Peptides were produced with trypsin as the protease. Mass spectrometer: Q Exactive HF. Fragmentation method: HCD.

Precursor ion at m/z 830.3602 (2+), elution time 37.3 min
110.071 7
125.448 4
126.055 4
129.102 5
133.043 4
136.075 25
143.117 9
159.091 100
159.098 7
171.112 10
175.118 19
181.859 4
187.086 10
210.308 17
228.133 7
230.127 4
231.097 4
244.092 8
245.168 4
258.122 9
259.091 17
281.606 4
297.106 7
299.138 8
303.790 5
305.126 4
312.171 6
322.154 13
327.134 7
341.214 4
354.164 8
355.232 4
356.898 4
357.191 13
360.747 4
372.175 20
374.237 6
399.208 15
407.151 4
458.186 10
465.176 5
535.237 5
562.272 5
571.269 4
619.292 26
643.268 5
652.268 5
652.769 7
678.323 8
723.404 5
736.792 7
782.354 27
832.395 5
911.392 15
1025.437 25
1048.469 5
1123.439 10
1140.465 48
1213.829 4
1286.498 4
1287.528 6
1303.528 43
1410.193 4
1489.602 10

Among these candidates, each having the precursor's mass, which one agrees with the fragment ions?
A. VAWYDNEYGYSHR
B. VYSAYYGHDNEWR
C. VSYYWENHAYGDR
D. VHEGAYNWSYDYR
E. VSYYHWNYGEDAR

VAWYDNEYGYSHR, choice A.

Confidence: 99%
Annotation: 175.118 (y1) | 399.208 (y3) | 562.272 (y4) | 619.292 (y5) | 782.354 (y6) | 911.392 (y7) | 1025.437 (y8) | 1140.465 (y9) | 1303.528 (y10) | 652.268 (y10++) | 1489.602 (y11) | 171.112 (b2) | 357.191 (b3) | 1123.439 (y9-NH3) | 1286.498 (y10-NH3) | 643.268 (y10-H2O++) | 736.792 (y11-NH3++) | 143.117 (a2) | 230.127 (internal-AW-CO) | 244.092 (internal-NE) | 258.122 (internal-AW) | 407.151 (internal-NEY) | 465.176 (internal-WYD) | 110.071 (H immonium) | 136.075 (Y immonium) | 159.091 (W immonium) | 652.769 (y10++ isotope)